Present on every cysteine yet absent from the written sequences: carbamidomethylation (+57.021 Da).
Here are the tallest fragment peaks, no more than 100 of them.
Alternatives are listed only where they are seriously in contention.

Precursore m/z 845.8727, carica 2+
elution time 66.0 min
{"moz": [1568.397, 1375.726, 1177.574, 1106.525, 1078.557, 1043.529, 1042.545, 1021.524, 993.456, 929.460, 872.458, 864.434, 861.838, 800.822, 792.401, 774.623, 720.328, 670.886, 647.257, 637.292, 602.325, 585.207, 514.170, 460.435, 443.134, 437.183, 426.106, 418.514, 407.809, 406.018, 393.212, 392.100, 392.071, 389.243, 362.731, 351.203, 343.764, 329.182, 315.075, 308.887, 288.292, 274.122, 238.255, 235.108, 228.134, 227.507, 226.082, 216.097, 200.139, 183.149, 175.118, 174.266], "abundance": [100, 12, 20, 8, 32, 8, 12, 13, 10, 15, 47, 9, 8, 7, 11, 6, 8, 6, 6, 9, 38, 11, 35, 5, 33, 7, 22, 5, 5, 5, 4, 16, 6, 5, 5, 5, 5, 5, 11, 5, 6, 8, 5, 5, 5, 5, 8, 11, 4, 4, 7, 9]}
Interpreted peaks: [(993.456, "y8"), (1177.574, "y10"), (315.075, "b3"), (443.134, "b4"), (514.170, "b5"), (585.207, "b6"), (929.460, "y8-CH4SO"), (1042.545, "y9-CH4SO"), (426.106, "b4-NH3")]
Peptide: CGN[Ammonia-loss]QAALM[Oxidation]ELDDNLK
Confidence in the match: 0.35
Neutral mass: 1689.731 Da

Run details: Source species: Schistosoma mansoni. Sample conditions: material: esophageal fragment of adult worm; time: adult, 45 days after mouse infection. Peptides were generated by digestion with trypsin. MS used: Q Exactive HF.